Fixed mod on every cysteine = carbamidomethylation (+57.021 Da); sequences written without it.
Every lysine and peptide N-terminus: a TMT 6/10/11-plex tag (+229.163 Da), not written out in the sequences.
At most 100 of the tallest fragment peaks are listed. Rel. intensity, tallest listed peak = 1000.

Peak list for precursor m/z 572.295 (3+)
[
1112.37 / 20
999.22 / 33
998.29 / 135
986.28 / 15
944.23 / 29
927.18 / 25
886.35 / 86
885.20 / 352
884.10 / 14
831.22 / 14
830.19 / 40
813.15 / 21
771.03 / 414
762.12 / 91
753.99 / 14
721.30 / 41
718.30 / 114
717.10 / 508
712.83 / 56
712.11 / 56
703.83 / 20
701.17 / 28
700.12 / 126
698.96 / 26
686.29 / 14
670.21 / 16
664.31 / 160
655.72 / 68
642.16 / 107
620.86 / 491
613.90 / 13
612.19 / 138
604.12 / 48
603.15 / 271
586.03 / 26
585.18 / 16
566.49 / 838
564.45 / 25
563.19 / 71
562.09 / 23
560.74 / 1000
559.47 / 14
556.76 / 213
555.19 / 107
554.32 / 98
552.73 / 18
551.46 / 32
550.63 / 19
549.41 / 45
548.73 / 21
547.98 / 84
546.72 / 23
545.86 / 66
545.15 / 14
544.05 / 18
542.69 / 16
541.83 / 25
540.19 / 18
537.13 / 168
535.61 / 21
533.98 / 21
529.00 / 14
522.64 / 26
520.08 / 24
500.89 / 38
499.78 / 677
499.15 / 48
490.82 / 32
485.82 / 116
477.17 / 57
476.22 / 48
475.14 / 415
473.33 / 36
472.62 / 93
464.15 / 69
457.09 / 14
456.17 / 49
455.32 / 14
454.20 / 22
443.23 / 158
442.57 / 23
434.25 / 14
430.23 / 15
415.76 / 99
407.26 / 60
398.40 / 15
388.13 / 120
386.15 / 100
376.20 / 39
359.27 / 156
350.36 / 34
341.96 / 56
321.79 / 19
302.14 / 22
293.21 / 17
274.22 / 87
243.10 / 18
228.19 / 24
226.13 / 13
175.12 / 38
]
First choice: PEWENLNQSNVR [99%]
Modified residues: only the fixed ones
Molecular formula: C71[13C]4H116N21[15N]O24
Intensity explained: 66%
Bond coverage: 10 of 11
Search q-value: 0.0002
Source protein: Solute carrier family 12 member 5 (Slc12a5, Q91V14)
Taxon: Mus musculus
Residues whose order the peaks leave open: P1-E2
Peak assignments: 175.12 (y1+ +R) | 274.22 (y2+ +V) | 388.13 (y3+ +N) | 475.14 (y4+ +S) | 603.15 (y5+ +Q) | 717.10 (y6+ +N) | 359.27 (y6++) | 830.19 (y7+ +L) | 415.76 (y7++) | 944.23 (y8+ +N) | 472.62 (y8++) | 537.13 (y9++ +E) | 456.17 (b2+ +PE) | 642.16 (b3+ +W) | 386.15 (b4++ +E) | 885.20 (b5+ +N) | 443.23 (b5++) | 998.29 (b6+ +L) | 499.78 (b6++) | 556.76 (b7++ +N) | 620.86 (b8++ +Q) | 664.31 (b9++ +S) | 721.30 (b10++ +N) | 700.12 (y6-NH3+) | 771.03 (b11++ or b4+) | 566.49 (parent-H2O+++) | 457.09 (b2+ iso1) | 476.22 (y4+ iso1) | 604.12 (y5+ iso1) | 701.17 (y6-NH3+ iso1) | 718.30 (y6+ iso1) | 831.22 (y7+ iso1) | 886.35 (b5+ iso1) | 999.22 (b6+ iso1)

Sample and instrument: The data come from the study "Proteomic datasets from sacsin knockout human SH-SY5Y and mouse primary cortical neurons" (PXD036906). The sample was obtained from Mus musculus. Protein cleavage by trypsin. Tandem mass spectra were obtained by CID. Fragments were measured at unit resolution, so match them within 0.5 m/z.